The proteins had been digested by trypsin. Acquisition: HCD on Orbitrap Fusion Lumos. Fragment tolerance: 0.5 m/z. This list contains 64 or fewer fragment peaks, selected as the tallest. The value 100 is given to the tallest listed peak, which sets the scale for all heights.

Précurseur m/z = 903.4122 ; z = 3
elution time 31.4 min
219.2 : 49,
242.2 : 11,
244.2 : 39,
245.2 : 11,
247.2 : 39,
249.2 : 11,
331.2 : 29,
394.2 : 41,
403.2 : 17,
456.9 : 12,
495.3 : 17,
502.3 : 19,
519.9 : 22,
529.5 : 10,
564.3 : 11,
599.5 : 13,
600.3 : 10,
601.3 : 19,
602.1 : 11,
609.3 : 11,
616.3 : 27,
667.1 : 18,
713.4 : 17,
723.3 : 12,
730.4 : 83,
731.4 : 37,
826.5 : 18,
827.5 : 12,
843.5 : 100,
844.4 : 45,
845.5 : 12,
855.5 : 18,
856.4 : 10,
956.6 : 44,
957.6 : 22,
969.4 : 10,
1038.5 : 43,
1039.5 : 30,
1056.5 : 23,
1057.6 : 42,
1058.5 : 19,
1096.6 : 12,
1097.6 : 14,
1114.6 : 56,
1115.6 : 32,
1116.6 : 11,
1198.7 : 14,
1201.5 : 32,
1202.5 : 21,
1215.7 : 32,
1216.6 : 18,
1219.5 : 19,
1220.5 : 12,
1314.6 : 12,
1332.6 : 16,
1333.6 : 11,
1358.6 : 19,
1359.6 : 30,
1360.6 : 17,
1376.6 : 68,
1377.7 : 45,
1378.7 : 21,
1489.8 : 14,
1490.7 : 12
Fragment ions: 244.2 is y2 +PK, 331.2 is y3 +S, 502.3 is y5 +GN, 616.3 is y6 +N, 730.4 is y7 +N, 843.5 is y8 +L, 956.6 is y9 +L, 1057.6 is y10 +T, 529.5 is y10^2, 1114.6 is y11 +G, 1215.7 is y12 +T, 1376.6 is y13 +C[+58.0055], 1489.8 is y14 +I, 247.2 is b2 +M[+15.9949]V, 394.2 is b3 +F, 495.3 is b4 +T, 855.5 is b8, 969.4 is b10 +GG, 1056.5 is b11 +S, 1219.5 is b12 +Y, 1332.6 is b13 +I, 667.1 is b13^2, 713.4 is y7-NH3, 1096.6 is y11-H2O, 1097.6 is y11-NH3, 1198.7 is y12-NH3, 1358.6 is y13-H2O, 1359.6 is y13-NH3, 564.3 is b5-H2O, 1201.5 is b12-H2O, 219.2 is a2, 826.5 is b16^2 or y8-NH3, 731.4 is y7 13C, 844.4 is y8 13C, 856.4 is b8 13C, 957.6 is y9 13C, 1058.5 is y10 13C, 1115.6 is y11 13C, 1202.5 is b12-H2O 13C, 1216.6 is y12 13C, 1220.5 is b12 13C, 1333.6 is b13 13C, 1360.6 is y13-NH3 13C, 1377.7 is y13 13C, 1490.7 is y14 13C
First choice: M[+15.9949]VFTSSADGGSYIC[+58.0055]TGTLLNNGNSPK [99%]
Modified residues: oxidation on M1 and carboxymethylation on C14
Elemental formula: C113H178N30O43S2
Share of listed intensity explained: 81%
Bond coverage: 18 of 25
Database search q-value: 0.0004
Precursor neutral mass: 2707.215 Da